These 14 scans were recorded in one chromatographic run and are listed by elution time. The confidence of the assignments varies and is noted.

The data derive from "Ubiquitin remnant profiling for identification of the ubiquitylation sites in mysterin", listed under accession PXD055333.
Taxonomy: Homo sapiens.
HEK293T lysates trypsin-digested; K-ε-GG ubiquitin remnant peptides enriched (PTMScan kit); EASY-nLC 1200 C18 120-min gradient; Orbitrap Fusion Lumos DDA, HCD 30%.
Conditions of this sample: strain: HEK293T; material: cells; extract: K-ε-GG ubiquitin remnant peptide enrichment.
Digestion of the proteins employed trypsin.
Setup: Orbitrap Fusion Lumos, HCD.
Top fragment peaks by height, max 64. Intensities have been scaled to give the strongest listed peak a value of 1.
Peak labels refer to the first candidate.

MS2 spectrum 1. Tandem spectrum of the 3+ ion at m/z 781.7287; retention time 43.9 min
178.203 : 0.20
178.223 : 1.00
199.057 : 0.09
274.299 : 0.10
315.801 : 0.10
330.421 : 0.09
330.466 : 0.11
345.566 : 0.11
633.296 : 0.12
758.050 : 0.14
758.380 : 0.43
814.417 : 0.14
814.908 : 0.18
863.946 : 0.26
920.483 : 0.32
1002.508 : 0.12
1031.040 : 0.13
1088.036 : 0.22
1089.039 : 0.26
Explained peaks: 814.42 y14²⁺; 863.95 y15²⁺ +V; 920.48 y16²⁺ +I; 1088.04 y19²⁺ +DGY; 758.05 y20³⁺ +P
Sequence: APDGYIVK(+114.04)SQHSGNAQVTQTK (speculative, 35%); or APDGYIVKSQHSGNAQVTQTK(+114.04) (speculative, 25%)
The peaks do not settle the modification site.
Observed mass: 2342.164 Da

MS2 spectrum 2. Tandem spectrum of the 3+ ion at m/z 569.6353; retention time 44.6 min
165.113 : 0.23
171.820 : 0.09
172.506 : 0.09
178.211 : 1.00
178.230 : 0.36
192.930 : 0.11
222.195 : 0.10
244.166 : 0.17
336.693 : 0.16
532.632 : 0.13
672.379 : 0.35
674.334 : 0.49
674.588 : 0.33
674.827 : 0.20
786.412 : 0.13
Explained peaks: 244.17 y2 +PK; 672.38 y6; 336.69 y6²⁺; 786.41 y7 +N
Sequence: KSNVSYK(+114.04)NPSLMPK (tentative, 40%); or K(+114.04)SNVSYKNPSLMPK (speculative, 20%)
The peaks do not settle the modification site.
Observed mass: 1705.884 Da

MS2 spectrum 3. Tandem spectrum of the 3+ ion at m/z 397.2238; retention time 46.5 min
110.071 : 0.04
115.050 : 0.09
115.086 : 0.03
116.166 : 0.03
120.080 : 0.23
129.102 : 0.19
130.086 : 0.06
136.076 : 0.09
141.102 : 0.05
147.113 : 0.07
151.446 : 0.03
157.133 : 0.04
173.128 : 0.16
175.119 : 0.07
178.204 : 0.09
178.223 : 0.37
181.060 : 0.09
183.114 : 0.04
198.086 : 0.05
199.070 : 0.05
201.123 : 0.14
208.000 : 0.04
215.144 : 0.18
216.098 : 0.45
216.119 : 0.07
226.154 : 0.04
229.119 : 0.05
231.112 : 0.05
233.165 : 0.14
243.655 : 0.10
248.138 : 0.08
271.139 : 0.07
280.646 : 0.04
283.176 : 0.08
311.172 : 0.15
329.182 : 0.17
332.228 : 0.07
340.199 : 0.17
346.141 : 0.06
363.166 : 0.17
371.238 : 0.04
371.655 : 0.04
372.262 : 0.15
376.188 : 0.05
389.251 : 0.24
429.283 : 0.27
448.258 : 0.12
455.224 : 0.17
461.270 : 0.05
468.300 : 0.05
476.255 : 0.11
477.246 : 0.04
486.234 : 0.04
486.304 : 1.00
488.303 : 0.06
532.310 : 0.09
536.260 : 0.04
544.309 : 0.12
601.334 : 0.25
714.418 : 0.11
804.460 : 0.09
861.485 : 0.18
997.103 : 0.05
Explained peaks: 147.11 y1 +K; 389.25 y2 +K(+114.04); 486.30 y3 +P; 243.66 y3²⁺; 601.33 y4 +D; 714.42 y5 +I; 861.49 y6 +F; 201.12 b2 +IS; 329.18 b3 +Q; 476.26 b4 +F; 129.10 y1-H2O; 130.09 y1-NH3; 371.24 y2-H2O; 183.11 b2-H2O; 311.17 b3-H2O; 173.13 a2; 448.26 a4; 198.09 int(SQ-H2O); 216.10 int(SQ); 229.12 int(ID); 340.20 int(PK(+114.04)); 363.17 int(SQF); 376.19 int(FID); 455.22 int(DPK(+114.04)); 120.08 imm(F)
Sequence: ISQFIDPK(+114.04)K (firm, 99%)
Precursor error: -0.6 ppm
Observed mass: 1188.650 Da

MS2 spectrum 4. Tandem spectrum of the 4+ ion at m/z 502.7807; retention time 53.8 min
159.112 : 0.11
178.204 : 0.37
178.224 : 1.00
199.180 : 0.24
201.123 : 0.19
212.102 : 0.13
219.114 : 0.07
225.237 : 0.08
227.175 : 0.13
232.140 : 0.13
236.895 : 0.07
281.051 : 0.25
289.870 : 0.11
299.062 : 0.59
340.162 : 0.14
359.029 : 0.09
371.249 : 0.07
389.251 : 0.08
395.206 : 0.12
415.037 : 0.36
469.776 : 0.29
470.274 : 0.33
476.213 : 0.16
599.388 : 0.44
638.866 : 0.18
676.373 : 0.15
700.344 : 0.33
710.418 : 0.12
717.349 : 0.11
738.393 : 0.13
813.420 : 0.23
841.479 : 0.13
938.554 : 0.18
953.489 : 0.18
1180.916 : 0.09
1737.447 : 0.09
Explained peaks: 389.25 y2 +K(+114.04)K; 599.39 y4 +PL; 841.48 y6 +NQ; 938.55 y7 +P; 469.78 y7²⁺; 700.34 b7; 813.42 b8 +I; 710.42 y5-NH3; 953.49 b10-H2O; 340.16 int(PNQ); 470.27 y7²⁺ isotope
Sequence: AAVHTYGIASVPNQPLK(+114.04)K (good, 90%)
Precursor error: +1.8 ppm
Observed mass: 2007.094 Da

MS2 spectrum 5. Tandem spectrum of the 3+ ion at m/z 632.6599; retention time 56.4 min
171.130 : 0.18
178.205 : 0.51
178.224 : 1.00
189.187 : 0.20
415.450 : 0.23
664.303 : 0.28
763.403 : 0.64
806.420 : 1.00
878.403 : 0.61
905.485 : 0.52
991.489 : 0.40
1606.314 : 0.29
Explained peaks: 806.42 y6; 905.49 y7 +V; 664.30 b5; 878.40 b7 +VD; 991.49 b8 +L
Sequence: SRYEQVDLVGK(+114.04)MTQK (good, 85%); or SRYEQVDLVGKMTQK(+114.04) (speculative, 5%)
The peaks do not settle the modification site.
Precursor error: +0.4 ppm
Observed mass: 1894.958 Da

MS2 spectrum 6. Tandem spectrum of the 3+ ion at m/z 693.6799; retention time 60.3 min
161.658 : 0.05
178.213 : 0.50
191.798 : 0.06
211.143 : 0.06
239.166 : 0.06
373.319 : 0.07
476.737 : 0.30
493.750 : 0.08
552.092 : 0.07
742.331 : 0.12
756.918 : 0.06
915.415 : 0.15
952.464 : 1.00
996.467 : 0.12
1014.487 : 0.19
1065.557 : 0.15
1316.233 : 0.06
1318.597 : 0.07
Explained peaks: 742.33 y6; 952.46 y8 +PL; 476.74 y8²⁺; 1065.56 y9 +I; 915.42 b7; 1014.49 b8 +V; 996.47 b8-H2O; 211.14 int(IP)
Sequence: ENTK(+114.04)EQAVIPLTDSEYK (good, 90%)
Precursor error: +0.5 ppm
Observed mass: 2078.018 Da

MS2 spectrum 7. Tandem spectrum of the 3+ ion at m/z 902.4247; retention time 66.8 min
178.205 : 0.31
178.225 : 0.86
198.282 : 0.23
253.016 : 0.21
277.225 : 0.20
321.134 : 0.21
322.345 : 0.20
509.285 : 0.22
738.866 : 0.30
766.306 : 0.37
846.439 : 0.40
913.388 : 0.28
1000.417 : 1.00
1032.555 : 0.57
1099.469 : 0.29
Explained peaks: 766.31 y7; 913.39 y8 +F; 1000.42 y9 +S; 1099.47 y10 +V
Sequence: SSISK(+114.04)QNLFQTGSNVSFSC(+57.02)GGETR (tentative, 60%)
Observed mass: 2704.252 Da

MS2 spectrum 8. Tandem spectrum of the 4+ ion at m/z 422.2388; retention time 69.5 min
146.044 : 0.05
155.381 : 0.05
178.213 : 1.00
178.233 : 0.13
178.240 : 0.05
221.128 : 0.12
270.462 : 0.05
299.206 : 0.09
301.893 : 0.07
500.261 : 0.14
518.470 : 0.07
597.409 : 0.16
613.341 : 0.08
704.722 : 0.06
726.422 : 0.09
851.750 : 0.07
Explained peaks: 500.26 y4; 613.34 y5 +L; 726.42 y6 +L
Sequence: IK(+114.04)FDAGTLLLSTHR (tentative, 60%)
Observed mass: 1684.926 Da

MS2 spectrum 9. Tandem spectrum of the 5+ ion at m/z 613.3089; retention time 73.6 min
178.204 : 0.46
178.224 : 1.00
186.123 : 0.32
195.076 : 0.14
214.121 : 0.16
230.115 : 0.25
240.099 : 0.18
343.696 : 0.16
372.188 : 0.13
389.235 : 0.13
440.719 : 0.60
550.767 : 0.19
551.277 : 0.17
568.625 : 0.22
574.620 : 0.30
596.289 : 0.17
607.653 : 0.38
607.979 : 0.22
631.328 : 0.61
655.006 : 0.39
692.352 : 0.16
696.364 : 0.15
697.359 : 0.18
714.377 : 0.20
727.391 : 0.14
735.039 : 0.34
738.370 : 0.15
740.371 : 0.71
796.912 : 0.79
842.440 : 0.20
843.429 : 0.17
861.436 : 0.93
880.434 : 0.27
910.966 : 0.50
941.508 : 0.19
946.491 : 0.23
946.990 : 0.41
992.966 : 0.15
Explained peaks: 880.43 y7; 440.72 y7²⁺; 740.37 y12²⁺; 796.91 y13²⁺ +L; 861.44 y14²⁺ +E; 574.62 y14³⁺; 910.97 y15²⁺ +V; 607.65 y15³⁺; 946.49 y16²⁺ +A; 631.33 y16³⁺; 655.01 y17³⁺ +A; 230.12 b2 +TQ; 714.38 b5 +K(+114.04)EI; 843.43 b6 +E; 550.77 b8²⁺ +QE; 696.36 b5-H2O; 697.36 b5-NH3; 372.19 int(K(+114.04)E); 946.99 y16²⁺ isotope
Sequence: TQK(+114.04)EIEQEAAVELSQLRDPQHDLDR (good, 90%)
Precursor error: +0.5 ppm
Observed mass: 3061.508 Da

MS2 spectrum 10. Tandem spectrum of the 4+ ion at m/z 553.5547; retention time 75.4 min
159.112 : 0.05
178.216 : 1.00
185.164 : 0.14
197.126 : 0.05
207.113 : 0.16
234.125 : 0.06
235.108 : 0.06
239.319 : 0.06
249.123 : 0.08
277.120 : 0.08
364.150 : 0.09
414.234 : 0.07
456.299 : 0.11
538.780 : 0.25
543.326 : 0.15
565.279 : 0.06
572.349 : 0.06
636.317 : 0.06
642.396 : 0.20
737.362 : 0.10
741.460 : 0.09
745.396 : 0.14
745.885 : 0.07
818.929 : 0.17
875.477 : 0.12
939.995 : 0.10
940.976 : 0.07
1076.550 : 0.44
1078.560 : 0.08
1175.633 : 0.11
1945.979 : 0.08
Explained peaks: 456.30 y4; 543.33 y5 +S; 642.40 y6 +V; 741.46 y7 +V; 185.16 a2
Sequence: LVELLMHNDYK(+114.04)VVSPALR (tentative, 60%)
Observed mass: 2210.190 Da

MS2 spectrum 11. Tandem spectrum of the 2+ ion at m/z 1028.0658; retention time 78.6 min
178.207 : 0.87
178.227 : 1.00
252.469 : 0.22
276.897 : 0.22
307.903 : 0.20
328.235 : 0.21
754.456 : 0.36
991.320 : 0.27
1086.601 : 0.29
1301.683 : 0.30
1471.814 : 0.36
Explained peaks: 1086.60 y9; 1301.68 y11 +SQ; 1471.81 y13 +GI; 754.46 b6; 328.24 a2
Sequence: K(+114.04)IVEGISQPIWLVSDTR (tentative, 60%)
Observed mass: 2054.117 Da

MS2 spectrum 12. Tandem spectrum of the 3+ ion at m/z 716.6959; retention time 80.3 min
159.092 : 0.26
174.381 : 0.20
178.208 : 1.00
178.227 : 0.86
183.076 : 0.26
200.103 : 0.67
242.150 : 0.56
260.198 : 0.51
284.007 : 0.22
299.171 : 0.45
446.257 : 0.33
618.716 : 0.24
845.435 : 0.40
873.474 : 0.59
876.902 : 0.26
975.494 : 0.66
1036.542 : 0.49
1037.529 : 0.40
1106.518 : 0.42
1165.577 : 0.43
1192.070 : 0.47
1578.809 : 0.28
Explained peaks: 260.20 y2 +LK; 446.26 y4 +AD; 873.47 y8; 1036.54 y9 +Y; 1165.58 y10 +E; 200.10 b2 +AQ; 183.08 b2-NH3; 299.17 int(QGL); 159.09 imm(W)
Sequence: AQGWQGLK(+114.04)EYDQALADLK (good, 90%)
Precursor error: +0.5 ppm
Observed mass: 2147.066 Da

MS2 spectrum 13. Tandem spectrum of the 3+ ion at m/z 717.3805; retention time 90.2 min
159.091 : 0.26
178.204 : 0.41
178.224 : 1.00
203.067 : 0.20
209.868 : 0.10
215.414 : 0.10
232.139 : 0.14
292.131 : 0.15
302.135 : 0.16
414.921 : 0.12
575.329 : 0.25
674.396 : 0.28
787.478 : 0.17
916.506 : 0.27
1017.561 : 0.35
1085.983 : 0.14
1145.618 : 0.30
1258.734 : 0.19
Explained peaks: 232.14 y2 +GR; 575.33 y4 +TK(+114.04); 674.40 y5 +V; 787.48 y6 +L; 916.51 y7 +E; 1017.56 y8 +T; 1145.62 y9 +Q; 1258.73 y10 +L; 203.07 b2 +SD; 302.14 b3 +V; 292.13 int(SFG); 159.09 imm(W)
Sequence: SDVWSFGILQTELVTK(+114.04)GR (firm, 99%)
Precursor error: +1.3 ppm
Observed mass: 2149.120 Da

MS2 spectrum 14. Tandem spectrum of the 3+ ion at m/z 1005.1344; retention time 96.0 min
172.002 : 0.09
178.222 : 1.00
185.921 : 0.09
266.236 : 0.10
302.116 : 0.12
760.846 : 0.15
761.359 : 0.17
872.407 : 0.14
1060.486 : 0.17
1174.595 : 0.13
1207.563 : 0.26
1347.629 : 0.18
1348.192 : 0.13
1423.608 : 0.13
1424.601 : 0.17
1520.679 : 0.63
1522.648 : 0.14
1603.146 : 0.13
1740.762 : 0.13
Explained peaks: 872.41 y6; 1060.49 y8 +ST; 1207.56 y9 +F; 1423.61 y11 +SE; 1520.68 y12 +P; 760.85 y12²⁺; 1740.76 y14 +GY; 1347.63 y21²⁺; 302.12 b3-H2O; 1424.60 y11 isotope
Sequence: MSTPIEVLC(+57.02)K(+114.04)GYPSEFSTYLNFC(+57.02)R (good, 90%)
Precursor error: -0.2 ppm
Observed mass: 3012.381 Da